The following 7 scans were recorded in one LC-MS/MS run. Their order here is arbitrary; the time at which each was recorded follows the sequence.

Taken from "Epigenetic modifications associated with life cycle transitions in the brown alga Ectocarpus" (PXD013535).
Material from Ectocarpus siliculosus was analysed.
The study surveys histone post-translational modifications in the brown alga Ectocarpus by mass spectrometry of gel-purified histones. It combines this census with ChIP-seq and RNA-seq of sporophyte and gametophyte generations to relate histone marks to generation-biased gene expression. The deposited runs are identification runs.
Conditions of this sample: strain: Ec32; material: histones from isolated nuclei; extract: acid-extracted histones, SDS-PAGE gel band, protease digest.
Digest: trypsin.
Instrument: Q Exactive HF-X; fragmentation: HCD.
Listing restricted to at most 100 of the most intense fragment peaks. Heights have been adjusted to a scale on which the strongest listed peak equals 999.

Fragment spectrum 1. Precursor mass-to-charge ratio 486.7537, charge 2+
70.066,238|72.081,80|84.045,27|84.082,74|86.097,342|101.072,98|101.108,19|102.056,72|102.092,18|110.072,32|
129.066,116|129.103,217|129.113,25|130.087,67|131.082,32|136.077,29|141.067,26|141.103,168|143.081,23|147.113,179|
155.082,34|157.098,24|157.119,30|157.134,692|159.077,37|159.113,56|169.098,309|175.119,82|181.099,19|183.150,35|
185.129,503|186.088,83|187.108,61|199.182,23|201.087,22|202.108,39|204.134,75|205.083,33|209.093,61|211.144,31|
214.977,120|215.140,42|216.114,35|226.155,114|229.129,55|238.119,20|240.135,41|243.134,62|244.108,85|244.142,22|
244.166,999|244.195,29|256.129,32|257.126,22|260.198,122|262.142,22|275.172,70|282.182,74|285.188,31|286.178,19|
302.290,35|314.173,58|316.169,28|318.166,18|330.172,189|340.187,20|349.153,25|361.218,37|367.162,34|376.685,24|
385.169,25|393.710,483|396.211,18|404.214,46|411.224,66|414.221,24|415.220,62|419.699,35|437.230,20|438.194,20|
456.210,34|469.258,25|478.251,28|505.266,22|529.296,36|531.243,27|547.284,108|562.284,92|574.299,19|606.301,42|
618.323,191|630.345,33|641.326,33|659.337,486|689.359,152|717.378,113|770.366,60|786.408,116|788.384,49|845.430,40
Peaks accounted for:
147.113: y_1 +K
204.134: y_2 +G
275.172: y_3 +A
404.214: y_4 +E
505.266: y_5 +T
562.284: y_6 +G
659.337: y_7 +P
330.172: y_7²⁺
788.384: y_8 +E
185.129: b_2 +AL
314.173: b_3 +E
411.224: b_4 +P
129.103: y_1-H2O
130.087: y_1-NH3
187.108: y_2-NH3
641.326: y_7-H2O
770.366: y_8-H2O
157.134: a_2
286.178: a_3
238.119: internal-PGT-H2O
256.129: internal-PGT
340.187: internal-LEP
456.210: internal-PGTEA
70.066: immonium P
84.045: immonium E-H2O
84.082: immonium K-NH3
86.097: immonium L/I
101.108: immonium K
102.056: immonium E
Top hit: ALEPGTEAGK, probability 99%
RT (min): 24.4

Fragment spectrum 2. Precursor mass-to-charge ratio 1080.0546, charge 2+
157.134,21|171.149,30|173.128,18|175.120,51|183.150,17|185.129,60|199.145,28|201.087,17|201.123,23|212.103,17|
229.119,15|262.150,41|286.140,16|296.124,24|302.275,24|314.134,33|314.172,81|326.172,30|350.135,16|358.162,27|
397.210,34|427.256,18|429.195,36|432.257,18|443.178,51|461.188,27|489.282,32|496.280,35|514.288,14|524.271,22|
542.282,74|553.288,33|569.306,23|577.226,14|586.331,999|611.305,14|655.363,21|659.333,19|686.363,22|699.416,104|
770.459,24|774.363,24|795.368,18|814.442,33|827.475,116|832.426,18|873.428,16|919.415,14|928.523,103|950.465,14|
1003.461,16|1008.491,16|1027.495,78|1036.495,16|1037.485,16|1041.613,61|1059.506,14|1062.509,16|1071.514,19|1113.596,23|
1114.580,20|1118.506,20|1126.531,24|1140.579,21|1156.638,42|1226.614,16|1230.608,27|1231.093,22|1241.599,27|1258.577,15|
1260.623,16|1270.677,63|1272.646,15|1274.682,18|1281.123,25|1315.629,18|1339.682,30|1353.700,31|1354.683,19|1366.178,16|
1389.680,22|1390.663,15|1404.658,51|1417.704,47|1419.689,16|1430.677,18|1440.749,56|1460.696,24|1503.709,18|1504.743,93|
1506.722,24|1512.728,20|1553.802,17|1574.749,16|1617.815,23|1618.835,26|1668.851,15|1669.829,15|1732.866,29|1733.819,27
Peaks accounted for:
175.120: y_1 +R
262.150: y_2 +S
432.257: y_4 +GL
489.282: y_5 +G
586.331: y_6 +P
699.416: y_7 +I
770.459: y_8 +A
827.475: y_9 +G
928.523: y_10 +T
1041.613: y_11 +L
1156.638: y_12 +D
1270.677: y_13 +N
1417.704: y_14 +M[+15.9949]
1504.743: y_15 +S
1617.815: y_16 +L
1732.866: y_17 +D
185.129: b_2 +LA
314.172: b_3 +E
427.256: b_4 +L
542.282: b_5 +D
655.363: b_6 +L
1118.506: b_10
1460.696: b_14
569.306: y_6-NH3
1440.749: y_15-CH4SO
1668.851: y_17-CH4SO
524.271: b_5-H2O
157.134: a_2
514.288: a_5
173.128: internal-LS-CO
201.087: internal-AE
201.123: internal-LS
212.103: internal-PGG
229.119: internal-LD
358.162: internal-ELD
429.195: internal-AELD
Top hit: LAELDLSM[+15.9949]NDLTGAIPGGLSR, probability 99%
RT (min): 83.6

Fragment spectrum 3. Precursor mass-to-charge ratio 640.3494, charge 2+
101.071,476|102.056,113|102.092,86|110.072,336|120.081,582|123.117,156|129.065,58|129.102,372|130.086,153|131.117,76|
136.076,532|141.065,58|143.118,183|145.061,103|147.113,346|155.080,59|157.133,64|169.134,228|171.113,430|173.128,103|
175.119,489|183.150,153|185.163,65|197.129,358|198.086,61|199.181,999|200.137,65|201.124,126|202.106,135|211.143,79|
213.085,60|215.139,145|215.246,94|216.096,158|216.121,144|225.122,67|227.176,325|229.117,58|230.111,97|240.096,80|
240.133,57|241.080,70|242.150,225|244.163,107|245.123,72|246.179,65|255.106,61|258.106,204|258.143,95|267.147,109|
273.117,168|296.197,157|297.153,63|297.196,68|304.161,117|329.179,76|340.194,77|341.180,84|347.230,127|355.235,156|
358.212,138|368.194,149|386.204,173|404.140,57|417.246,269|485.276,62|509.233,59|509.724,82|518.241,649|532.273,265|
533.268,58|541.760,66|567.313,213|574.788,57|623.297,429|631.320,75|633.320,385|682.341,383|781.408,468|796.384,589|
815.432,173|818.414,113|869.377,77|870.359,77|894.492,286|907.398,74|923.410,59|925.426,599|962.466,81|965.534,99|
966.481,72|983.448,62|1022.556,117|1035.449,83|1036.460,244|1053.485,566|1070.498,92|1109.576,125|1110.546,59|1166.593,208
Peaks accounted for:
147.113: y_1 +K
246.179: y_2 +V
347.230: y_3 +T
567.313: y_5 +GY
682.341: y_6 +D
781.408: y_7 +V
894.492: y_8 +L
965.534: y_9 +A
1022.556: y_10 +G
1109.576: y_11 +S
1166.593: y_12 +G
171.113: b_2 +LG
258.143: b_3 +S
386.204: b_5 +GA
129.102: y_1-H2O
130.086: y_1-NH3
240.133: b_3-H2O
297.153: b_4-H2O
368.194: b_5-H2O
143.118: a_2
198.086: internal-SGA-H2O
216.096: internal-SGA
242.150: internal-GAL
273.117: internal-GSGA
329.179: internal-SGAL
136.076: immonium Y
Top hit: LGSGALVDGYTVK, probability 99%
Probably mixed in: LLQEYTDIER (2+), giving y_1 175.119, b_2 227.176, y_2 304.161, b_3 355.235, y_3 417.246, y_4 532.273, y_5 633.320, y_6 796.384, y_7 925.426, y_8 1053.485
RT (min): 52.7

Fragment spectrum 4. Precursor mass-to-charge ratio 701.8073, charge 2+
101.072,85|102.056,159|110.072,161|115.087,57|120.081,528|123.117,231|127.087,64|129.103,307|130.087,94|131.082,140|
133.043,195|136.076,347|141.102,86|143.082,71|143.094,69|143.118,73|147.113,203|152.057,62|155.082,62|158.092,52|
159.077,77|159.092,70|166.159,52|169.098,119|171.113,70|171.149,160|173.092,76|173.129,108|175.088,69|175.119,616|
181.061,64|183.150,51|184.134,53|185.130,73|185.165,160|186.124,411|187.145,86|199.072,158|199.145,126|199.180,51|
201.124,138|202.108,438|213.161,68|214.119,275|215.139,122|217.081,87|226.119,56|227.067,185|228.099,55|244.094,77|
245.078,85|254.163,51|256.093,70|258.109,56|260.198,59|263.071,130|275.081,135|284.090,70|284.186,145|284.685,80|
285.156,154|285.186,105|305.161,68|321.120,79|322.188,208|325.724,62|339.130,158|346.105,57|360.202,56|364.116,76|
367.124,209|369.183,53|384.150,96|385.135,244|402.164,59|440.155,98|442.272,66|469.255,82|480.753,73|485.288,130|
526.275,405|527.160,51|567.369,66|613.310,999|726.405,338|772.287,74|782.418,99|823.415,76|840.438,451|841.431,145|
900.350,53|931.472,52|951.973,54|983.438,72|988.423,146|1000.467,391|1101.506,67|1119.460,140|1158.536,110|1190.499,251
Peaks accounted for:
175.119: y_1 +R
322.188: y_2 +F
469.255: y_3 +F
526.275: y_4 +G
613.310: y_5 +S
726.405: y_6 +L
840.438: y_7 +N
1000.467: y_8 +C[+57.0215]
1101.506: y_9 +T
1158.536: y_10 +G
245.078: b_2 +ED
158.092: y_1-NH3
305.161: y_2-NH3
823.415: y_7-NH3
983.438: y_8-NH3
227.067: b_2-H2O
284.090: b_3-H2O
385.135: b_4-H2O
772.287: b_7-H2O
102.056: a_1
217.081: a_2
120.081: immonium F
133.043: immonium C(cam)
Top hit: EDGTC[+57.0215]NLSGFFR, probability 99%
RT (min): 66.1

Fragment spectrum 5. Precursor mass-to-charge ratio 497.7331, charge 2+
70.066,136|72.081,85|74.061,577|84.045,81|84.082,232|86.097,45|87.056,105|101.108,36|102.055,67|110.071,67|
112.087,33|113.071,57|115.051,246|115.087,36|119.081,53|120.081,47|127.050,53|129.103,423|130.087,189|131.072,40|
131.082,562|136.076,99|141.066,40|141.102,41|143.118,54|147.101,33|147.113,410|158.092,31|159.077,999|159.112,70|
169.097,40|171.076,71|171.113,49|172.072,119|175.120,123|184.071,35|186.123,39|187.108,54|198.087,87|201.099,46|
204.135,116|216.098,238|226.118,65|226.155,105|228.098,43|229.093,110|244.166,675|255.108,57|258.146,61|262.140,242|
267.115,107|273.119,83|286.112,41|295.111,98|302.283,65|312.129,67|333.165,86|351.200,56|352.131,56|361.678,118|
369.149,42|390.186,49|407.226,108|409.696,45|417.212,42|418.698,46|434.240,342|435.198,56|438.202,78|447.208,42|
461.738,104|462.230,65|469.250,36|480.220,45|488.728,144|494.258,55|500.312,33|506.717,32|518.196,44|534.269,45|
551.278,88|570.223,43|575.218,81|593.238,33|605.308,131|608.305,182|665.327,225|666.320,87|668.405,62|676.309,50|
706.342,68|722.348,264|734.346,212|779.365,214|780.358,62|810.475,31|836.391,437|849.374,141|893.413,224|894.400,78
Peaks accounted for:
147.113: y_1 +K
244.166: y_2 +P
407.226: y_3 +Y
494.258: y_4 +S
551.278: y_5 +G
608.305: y_6 +G
665.327: y_7 +G
333.165: y_7²⁺
722.348: y_8 +G
361.678: y_8²⁺
779.365: y_9 +G
390.186: y_9²⁺
836.391: y_10 +G
418.698: y_10²⁺
893.413: y_11 +G
447.208: y_11²⁺
159.077: b_2 +TG
216.098: b_3 +G
273.119: b_4 +G
129.103: y_1-H2O
130.087: y_1-NH3
226.155: y_2-H2O
409.696: y_10-H2O²⁺
438.202: y_11-H2O²⁺
141.066: b_2-H2O
198.087: b_3-H2O
255.108: b_4-H2O
312.129: b_5-H2O
369.149: b_6-H2O
570.223: b_9-H2O
74.061: a_1
131.082: a_2
488.728: prec-H2O²⁺
87.056: internal-GG-CO
115.051: internal-GG
172.072: internal-GGG
229.093: internal-GGGG
70.066: immonium P
84.082: immonium K-NH3
101.108: immonium K
136.076: immonium Y
Top hit: TGGGGGGGSYPK, probability 99%
RT (min): 18.9

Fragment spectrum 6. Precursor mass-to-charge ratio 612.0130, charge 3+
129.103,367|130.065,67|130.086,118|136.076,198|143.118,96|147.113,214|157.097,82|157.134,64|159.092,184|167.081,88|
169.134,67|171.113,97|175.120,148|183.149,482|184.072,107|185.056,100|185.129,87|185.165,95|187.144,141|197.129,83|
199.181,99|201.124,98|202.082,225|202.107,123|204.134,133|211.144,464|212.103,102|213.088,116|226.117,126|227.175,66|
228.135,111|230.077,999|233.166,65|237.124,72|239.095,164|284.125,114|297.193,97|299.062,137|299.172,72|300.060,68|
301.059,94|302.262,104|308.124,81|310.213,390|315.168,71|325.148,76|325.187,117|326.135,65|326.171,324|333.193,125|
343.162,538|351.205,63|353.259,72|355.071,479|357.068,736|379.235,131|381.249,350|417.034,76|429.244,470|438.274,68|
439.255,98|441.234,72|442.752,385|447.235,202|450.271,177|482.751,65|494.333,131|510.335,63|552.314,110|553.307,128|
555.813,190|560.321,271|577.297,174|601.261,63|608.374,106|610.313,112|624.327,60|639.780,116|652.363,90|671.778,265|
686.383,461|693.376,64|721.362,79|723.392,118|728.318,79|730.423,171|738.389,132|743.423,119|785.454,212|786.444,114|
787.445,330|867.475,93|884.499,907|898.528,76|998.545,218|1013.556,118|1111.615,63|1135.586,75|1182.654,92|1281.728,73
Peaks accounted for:
147.113: y_1 +K
333.193: y_2 +W
447.235: y_3 +N
560.321: y_4 +L
730.423: y_6 +GI
787.445: y_7 +G
884.499: y_8 +P
442.752: y_8²⁺
998.545: y_9 +N
1111.615: y_10 +L
1182.654: y_11 +A
1281.728: y_12 +V
230.077: b_2 +ND
343.162: b_3 +I
553.307: b_5 +PI
652.363: b_6 +V
723.392: b_7 +A
129.103: y_1-H2O
130.086: y_1-NH3
867.475: y_8-NH3
325.148: b_3-H2O
326.135: b_3-NH3
202.082: a_2
315.168: a_3
212.103: internal-PGG
228.135: internal-GGI
299.172: internal-ALN
310.213: internal-PIV
325.187: internal-LNP
326.171: internal-DIP
381.249: internal-PIVA
438.274: internal-PGGIL
439.255: internal-DIPI
494.333: internal-PIVAL
552.314: internal-PGGILN
608.374: internal-PIVALN
159.092: immonium W
Top hit: NDIPIVALNPGGILNWK, probability 99%
RT (min): 96.8

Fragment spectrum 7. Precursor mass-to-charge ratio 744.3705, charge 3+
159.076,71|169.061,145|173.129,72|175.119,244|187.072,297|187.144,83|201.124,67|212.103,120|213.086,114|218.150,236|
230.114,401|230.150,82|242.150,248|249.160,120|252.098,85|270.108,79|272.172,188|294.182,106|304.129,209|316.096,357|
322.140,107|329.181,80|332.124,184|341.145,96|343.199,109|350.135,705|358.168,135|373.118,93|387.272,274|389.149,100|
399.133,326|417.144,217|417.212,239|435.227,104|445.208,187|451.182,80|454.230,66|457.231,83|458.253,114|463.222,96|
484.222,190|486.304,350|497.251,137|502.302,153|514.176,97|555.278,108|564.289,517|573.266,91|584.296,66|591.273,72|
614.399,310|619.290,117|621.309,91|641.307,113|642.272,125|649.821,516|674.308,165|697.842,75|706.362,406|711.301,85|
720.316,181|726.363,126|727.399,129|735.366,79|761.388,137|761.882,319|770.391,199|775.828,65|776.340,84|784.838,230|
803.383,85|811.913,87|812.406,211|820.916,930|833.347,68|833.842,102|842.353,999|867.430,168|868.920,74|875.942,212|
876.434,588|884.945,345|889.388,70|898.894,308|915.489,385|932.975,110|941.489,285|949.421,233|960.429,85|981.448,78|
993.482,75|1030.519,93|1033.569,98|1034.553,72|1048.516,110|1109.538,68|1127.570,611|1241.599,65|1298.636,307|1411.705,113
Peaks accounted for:
486.304: y_4
614.399: y_5 +K
915.489: y_8 +GED
458.253: y_8²⁺
1030.519: y_9 +D
1127.570: y_10 +P
564.289: y_10²⁺
621.309: y_11²⁺ +N
1298.636: y_12 +G
649.821: y_12²⁺
706.362: y_13²⁺ +I
770.391: y_14²⁺ +Q
820.916: y_15²⁺ +T
884.945: y_16²⁺ +Q
941.489: y_17²⁺ +L
187.072: b_2 +EG
350.135: b_3 +Y
463.222: b_4 +L
591.273: b_5 +Q
555.278: y_10-H2O²⁺
641.307: y_12-NH3²⁺
761.388: y_14-H2O²⁺
761.882: y_14-NH3²⁺
811.913: y_15-H2O²⁺
812.406: y_15-NH3²⁺
875.942: y_16-H2O²⁺
876.434: y_16-NH3²⁺
932.975: y_17-NH3²⁺
169.061: b_2-H2O
332.124: b_3-H2O
445.208: b_4-H2O
573.266: b_5-H2O
159.076: a_2
322.140: a_3
435.227: a_4
212.103: internal-NP
213.086: internal-PD
230.114: internal-QT
242.150: internal-LQ
270.108: internal-PDG
343.199: internal-LQT
514.176: internal-PDGED
642.272: internal-PDGEDK
Top hit: EGYLQTQIGNPDGEDKPNKK, probability 99%
RT (min): 35.5